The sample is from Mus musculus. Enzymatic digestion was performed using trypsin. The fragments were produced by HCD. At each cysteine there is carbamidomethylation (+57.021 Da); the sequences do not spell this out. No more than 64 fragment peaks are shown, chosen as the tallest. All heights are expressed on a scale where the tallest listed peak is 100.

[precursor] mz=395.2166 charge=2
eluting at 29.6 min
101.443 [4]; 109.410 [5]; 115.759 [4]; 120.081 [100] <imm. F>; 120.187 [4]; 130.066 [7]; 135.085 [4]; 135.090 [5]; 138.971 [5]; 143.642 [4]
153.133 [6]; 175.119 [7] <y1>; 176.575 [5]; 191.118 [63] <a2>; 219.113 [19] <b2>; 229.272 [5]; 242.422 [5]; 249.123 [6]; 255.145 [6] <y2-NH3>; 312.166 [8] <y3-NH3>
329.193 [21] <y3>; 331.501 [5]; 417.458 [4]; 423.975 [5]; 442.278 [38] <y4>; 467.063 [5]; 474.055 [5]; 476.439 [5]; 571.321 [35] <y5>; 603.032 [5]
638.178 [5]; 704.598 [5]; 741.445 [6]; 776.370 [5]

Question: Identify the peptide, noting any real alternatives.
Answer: AFEIGPR
Certainty: 90%